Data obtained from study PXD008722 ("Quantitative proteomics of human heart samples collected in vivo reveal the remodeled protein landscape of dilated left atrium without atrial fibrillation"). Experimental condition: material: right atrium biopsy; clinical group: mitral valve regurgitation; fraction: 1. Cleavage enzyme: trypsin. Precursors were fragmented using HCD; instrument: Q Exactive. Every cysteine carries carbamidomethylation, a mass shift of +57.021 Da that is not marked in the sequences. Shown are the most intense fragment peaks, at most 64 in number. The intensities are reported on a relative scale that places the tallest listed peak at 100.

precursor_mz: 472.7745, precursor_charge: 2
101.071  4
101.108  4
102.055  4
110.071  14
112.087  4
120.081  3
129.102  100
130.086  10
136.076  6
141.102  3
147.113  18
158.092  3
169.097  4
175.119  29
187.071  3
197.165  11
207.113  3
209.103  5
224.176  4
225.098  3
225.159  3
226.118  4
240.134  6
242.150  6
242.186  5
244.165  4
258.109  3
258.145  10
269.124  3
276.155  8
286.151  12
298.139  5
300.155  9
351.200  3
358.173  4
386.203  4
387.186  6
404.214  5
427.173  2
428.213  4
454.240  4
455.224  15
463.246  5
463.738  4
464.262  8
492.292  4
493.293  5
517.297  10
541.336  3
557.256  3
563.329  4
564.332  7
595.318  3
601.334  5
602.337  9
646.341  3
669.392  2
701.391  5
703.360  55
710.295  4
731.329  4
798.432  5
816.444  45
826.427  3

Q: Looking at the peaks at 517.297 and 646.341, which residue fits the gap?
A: The interval measures 129.044 and matches glutamate (E), residue mass 129.043.

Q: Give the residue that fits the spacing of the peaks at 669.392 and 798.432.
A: Gap: 129.040 | Match: glutamate (E) | Residue mass: 129.043

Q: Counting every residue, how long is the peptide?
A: Number of residues: 8.

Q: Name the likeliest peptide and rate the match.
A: KLGELQEK, probability 99%

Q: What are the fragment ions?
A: 147.113 -> y1, 276.155 -> y2, 404.214 -> y3, 517.297 -> y4, 646.341 -> y5, 703.360 -> y6, 816.444 -> y7, 242.186 -> b2, 541.336 -> b5, 669.392 -> b6, 798.432 -> b7, 129.102 -> y1-H2O, 130.086 -> y1-NH3, 258.145 -> y2-H2O, 386.203 -> y3-H2O, 387.186 -> y3-NH3, 224.176 -> b2-H2O, 225.159 -> b2-NH3, 101.108 -> a1, 464.262 -> p-NH3++, 300.155 -> int LGE, 428.213 -> int GELQ, 101.071 -> imm Q, 102.055 -> imm E